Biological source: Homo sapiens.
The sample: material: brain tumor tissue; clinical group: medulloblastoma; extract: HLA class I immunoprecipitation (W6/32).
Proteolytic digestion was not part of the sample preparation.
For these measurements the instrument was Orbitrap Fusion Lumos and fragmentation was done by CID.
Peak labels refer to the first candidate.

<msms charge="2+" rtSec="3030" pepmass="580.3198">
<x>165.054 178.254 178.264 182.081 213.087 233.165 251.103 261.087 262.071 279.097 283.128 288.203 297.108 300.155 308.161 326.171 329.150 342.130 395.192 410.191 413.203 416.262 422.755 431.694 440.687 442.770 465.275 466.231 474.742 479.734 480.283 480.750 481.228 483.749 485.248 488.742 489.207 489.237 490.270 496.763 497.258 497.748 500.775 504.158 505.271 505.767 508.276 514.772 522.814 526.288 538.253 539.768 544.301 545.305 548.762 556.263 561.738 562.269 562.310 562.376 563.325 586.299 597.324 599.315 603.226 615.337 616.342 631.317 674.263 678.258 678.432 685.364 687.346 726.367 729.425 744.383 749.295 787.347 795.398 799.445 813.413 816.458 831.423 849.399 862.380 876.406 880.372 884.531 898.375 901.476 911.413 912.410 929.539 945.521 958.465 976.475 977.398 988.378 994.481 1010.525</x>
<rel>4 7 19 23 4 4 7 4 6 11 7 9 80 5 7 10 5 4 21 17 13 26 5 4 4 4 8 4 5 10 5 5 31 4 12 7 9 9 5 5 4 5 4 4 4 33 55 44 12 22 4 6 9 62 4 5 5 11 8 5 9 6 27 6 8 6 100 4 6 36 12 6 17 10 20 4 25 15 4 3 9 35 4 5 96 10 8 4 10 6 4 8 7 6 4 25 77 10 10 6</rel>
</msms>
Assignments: 288.203 [y2 +RL], 416.262 [y3 +Q], 545.305 [y4 +E], 616.342 [y5 +A], 729.425 [y6 +L], 816.458 [y7 +S], 929.539 [y8 +I], 465.275 [y8^2], 544.301 [b5], 615.337 [b6 +A], 744.383 [b7 +E], 514.772 [b9^2 +QR], 599.315 [y5-17], 213.087 [b2-18], 326.171 [b3-18], 413.203 [b4-18], 526.288 [b5-18], 597.324 [b6-18], 726.367 [b7-18], 1010.525 [b9-18], 505.767 [b9-18^2], 485.248 [int. AEQR]
Sequence: ETISLAEQRL
ID confidence: 99%
Modifications: none; Source protein: SH3 domain-binding protein 5 (SH3BP5, O60239); Position in protein: 134-143